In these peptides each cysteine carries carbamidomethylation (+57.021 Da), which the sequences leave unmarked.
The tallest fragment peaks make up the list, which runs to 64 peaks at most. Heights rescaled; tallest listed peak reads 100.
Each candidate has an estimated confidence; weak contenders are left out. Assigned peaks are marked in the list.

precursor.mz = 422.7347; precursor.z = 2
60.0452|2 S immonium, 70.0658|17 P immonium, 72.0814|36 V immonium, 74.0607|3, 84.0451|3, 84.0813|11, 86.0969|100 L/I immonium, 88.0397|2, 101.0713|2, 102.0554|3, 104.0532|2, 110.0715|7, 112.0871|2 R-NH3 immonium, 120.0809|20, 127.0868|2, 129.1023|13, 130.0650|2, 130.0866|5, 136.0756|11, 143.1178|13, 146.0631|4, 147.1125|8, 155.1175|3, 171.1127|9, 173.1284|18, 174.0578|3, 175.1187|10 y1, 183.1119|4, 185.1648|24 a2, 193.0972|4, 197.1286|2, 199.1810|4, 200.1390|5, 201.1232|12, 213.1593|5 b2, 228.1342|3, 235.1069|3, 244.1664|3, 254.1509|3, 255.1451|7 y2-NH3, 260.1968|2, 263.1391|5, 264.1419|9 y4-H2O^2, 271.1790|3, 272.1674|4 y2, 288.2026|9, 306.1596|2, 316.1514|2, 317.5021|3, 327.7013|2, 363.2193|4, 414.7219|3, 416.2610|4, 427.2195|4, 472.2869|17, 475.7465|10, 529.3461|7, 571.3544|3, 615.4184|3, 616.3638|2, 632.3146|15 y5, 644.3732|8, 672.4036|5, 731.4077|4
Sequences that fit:
- VISSWPR (favoured)
Probable second peptide in the scan: LSDLQLR/2 at m/z 422.75, with b2 at 201.1232, y2 at 288.2026, b3 at 316.1514, y3 at 416.2610, y4 at 529.3461, y5 at 644.3732, y6 at 731.4077

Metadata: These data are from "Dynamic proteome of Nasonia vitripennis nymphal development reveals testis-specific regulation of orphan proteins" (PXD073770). Sample source (organism): Nasonia vitripennis. Proteins were subjected to digestion with trypsin. Spectra from Q Exactive HF.